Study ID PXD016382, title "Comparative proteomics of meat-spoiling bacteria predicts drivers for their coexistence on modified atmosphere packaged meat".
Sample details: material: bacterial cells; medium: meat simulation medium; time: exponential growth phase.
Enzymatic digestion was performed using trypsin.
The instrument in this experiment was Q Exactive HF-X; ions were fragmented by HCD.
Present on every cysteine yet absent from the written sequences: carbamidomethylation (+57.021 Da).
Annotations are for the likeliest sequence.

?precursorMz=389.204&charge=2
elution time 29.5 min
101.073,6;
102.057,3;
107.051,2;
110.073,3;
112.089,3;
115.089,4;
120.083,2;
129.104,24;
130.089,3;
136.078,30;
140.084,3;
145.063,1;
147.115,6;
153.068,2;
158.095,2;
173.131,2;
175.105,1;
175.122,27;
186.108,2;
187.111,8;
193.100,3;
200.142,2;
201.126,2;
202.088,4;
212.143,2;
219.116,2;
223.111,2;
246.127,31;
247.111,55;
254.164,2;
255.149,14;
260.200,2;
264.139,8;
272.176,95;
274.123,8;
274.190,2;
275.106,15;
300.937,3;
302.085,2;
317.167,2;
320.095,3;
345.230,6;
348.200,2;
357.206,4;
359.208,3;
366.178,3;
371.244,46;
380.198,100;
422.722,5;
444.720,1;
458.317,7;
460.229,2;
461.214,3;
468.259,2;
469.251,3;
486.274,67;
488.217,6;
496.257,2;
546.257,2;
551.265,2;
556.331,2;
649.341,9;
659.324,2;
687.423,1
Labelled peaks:
175.122: y1
274.190: y2
345.230: y3
458.317: y4
320.095: b3
158.095: y1-NH3
302.085: b3-H2O
145.063: a2
357.206: precursor-CH4SO++
380.198: precursor-H2O++
112.089: immonium R-NH3
Candidate peptides:
  DGM[+15.9949]IAVR - 95%
Formula: C31H56N10O11S
Monoisotopic mass: 776.3851 Da
Residues the ladder does not order: D1-M3